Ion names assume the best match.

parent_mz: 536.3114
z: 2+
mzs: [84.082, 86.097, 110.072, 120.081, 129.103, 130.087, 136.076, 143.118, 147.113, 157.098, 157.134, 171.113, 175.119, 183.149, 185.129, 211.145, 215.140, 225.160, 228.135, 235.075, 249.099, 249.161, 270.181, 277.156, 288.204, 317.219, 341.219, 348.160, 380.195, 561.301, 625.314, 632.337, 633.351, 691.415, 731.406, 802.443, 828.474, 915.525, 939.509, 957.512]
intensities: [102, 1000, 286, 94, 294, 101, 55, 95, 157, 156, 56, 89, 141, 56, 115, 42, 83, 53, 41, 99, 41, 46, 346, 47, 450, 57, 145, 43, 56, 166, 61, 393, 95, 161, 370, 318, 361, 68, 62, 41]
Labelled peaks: y1 +R = 175.119 | y2 +L = 288.204 | y5 +ASD = 561.301 | y6 +A = 632.337 | y7 +V = 731.406 | y8 +A = 802.443 | y9 +L = 915.525 | b2 +GV = 157.098 | b3 +L = 270.181 | b4 +A = 341.219 | a2 = 129.103 | internal AV-CO = 143.118 | internal LA-CO = 157.134 | internal AV = 171.113 | internal LA = 185.129 | L/I immonium = 86.097
Best candidate: GVLAVAASDLR
How sure: firm, 99%
Elemental formula: C46H82N14O15; Calculated mass: 1070.6084 Da; Error: -0.2 ppm; Intensity explained: 65%; Bonds covered: 7 of 10; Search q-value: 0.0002; Measured neutral mass: 1070.608 Da

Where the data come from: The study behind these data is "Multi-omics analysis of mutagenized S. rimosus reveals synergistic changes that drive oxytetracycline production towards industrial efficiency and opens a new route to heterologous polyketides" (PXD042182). Taxonomy: Streptomyces rimosus subsp. rimosus. The sample: material: cells. Enzyme: trypsin. The spectra were recorded on Q Exactive HF. Note that fragments of known charge are reported as if singly charged.